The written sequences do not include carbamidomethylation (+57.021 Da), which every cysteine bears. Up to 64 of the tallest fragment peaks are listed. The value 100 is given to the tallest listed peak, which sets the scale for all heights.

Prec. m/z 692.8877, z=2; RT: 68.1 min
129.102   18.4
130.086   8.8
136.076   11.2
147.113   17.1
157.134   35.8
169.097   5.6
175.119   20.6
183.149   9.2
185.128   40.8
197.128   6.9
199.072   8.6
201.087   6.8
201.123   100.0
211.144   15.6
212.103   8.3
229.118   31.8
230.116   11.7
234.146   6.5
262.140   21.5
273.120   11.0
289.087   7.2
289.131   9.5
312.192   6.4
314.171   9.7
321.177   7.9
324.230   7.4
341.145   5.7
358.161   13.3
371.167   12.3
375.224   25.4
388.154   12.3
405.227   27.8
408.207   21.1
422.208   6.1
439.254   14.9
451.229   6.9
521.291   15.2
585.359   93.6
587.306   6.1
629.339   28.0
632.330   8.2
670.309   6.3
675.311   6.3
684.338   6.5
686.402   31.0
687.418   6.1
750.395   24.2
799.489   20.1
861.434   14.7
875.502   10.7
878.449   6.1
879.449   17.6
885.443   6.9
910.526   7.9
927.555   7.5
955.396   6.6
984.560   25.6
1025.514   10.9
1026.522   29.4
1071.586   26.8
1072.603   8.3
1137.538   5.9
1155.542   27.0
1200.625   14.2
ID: LAESGQLTPIIDK
Est. probability: 99%
Bonds covered: 10 of 12 | Protein match: Enoyl reductase (ER) domain-containing protein (g.40390, A0A1B6GT26) | Location: 364-376 | Measured neutral mass: 1383.761 Da | Order not fixed by the main ion series: L1-A2, P9-I10
Annotation:
m/z 147.113: y1
m/z 262.140: y2
m/z 375.224: y3
m/z 585.359: y5
m/z 686.402: y6
m/z 799.489: y7
m/z 927.555: y8
m/z 984.560: y9
m/z 1071.586: y10
m/z 1200.625: y11
m/z 185.128: b2
m/z 314.171: b3
m/z 129.102: y1-H2O
m/z 130.086: y1-NH3
m/z 910.526: y8-NH3
m/z 879.449: b9-H2O
m/z 157.134: a2
m/z 273.120: int. SGQ
m/z 312.192: int. LTP
m/z 324.230: int. PII
m/z 439.254: int. PIID
Likely co-fragmented peptide: DIEFQTQLSSSK (2+), giving b2 229.118, y2 234.146, y3 321.177, b3 358.161, y4 408.207, y5 521.291, y7 750.395

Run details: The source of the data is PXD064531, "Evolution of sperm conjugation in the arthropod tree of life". Sample conditions: organism: Cuerna striata; material: spermatostyles (pooled from several males); extract: SDS-PAGE gel slice, in-gel tryptic digest; fraction: gel slice 2. Digestion: trypsin. For these measurements the instrument was Orbitrap Fusion Lumos.